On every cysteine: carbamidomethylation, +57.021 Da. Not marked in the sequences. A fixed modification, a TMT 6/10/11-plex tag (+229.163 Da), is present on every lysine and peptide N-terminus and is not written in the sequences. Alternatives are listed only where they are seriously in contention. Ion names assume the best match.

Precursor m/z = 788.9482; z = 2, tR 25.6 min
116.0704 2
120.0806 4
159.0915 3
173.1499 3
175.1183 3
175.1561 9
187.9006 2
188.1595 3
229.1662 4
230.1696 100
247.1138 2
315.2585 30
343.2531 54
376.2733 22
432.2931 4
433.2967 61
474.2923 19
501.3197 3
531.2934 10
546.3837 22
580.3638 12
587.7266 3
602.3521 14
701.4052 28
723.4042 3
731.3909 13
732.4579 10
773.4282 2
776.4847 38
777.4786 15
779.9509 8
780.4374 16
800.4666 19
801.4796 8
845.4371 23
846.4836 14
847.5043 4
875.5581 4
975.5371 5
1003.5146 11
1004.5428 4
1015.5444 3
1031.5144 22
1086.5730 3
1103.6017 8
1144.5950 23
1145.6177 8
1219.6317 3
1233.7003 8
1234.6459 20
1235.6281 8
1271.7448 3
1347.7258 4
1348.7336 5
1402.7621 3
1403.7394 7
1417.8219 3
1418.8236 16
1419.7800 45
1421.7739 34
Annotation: 159.09 -> imm W, 230.17 -> intact tag, 315.26 -> a(1), 343.25 -> b(1), 376.27 -> y(1), 433.30 -> y(2), 474.29 -> b(2), 546.38 -> y(3), 602.35 -> b(3), 731.39 -> b(4), 732.46 -> y(4), 779.95 -> parent-H2O²⁺, 780.44 -> parent-NH3²⁺, 845.44 -> b(5), 975.54 -> y(6), 1003.51 -> a(6), 1031.51 -> b(6), 1086.57 -> y(7)-NH3, 1103.60 -> y(7), 1144.60 -> b(7), 1234.65 -> y(8)
Rank 1: LMQENWIGK
Estimated probability: 99%
Chemical formula: C66[13C]8H119N15[15N]2O18S; Monoisotopic mass: 1575.8849 Da; Intensity explained: 58%; Backbone bonds with an ion: 8 of 8; Protein: Leucine--tRNA ligase (leuS, A0A3T1CFA5); Organism: Qipengyuania flava
Looks chimeric with: LTGAEVPVFGK [z=2] - 501.32 -> b(3), 580.36 -> y(3), 701.41 -> b(5), 776.48 -> y(5), 800.47 -> b(6), 875.56 -> y(6), 1233.70 -> y(10)

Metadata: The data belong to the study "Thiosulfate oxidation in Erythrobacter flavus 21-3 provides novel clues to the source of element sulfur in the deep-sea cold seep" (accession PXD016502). The sample was sourced from Qipengyuania flava. Recorded for this sample: strain: 21-3; genome: CP032228; material: cells; genotype: wild type; medium: 2216E marine broth in artificial seawater. The proteins were cleaved with trypsin. Mass spectrometer: Q Exactive Plus. Fragmentation method: HCD.